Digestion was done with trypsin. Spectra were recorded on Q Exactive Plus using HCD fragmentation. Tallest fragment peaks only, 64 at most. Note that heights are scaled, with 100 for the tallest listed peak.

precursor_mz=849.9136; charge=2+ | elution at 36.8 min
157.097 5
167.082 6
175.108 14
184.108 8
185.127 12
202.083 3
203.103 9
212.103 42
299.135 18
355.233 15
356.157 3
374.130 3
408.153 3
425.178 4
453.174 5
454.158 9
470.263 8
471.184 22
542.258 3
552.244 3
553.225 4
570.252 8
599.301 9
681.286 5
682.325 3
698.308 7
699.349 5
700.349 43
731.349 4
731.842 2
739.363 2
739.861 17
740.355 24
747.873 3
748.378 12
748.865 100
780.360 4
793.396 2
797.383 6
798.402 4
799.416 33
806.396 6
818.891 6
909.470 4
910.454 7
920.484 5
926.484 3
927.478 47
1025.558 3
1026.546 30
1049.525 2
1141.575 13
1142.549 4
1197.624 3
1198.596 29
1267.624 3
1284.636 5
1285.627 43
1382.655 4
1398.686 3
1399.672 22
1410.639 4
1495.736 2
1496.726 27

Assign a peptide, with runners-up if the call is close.
TTPNSGDVQVTEDAVR(+10)
Match confidence: high, 99%

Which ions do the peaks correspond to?
185.127 y1; 355.233 y3; 470.263 y4; 599.301 y5; 700.349 y6; 799.416 y7; 927.478 y8; 1026.546 y9; 1141.575 y10; 1198.596 y11; 1285.627 y12; 1399.672 y13; 1496.726 y14; 748.865 y14²⁺; 203.103 b2; 909.470 y8-H2O; 910.454 y8-NH3; 1267.624 y12-H2O; 1382.655 y13-NH3; 739.861 y14-H2O²⁺; 740.355 y14-NH3²⁺; 175.108 a2; 184.108 internal PN-CO; 202.083 internal NS; 212.103 internal PN; 299.135 internal PNS; 356.157 internal PNSG; 374.130 internal NSGD; 471.184 internal PNSGD; 570.252 internal PNSGDV

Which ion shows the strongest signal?
The signal at m/z 748.865 corresponds to y14²⁺, namely the last 14 residues (PNSGDVQVTEDAVR), charge 2+.

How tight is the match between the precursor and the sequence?
Calculation gives m/z 849.9121, hence an error of +1.8 ppm.

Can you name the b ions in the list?
b2.

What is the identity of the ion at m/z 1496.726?
The signal at m/z 1496.726 corresponds to y14, namely the last 14 residues (PNSGDVQVTEDAVR), charge 1+.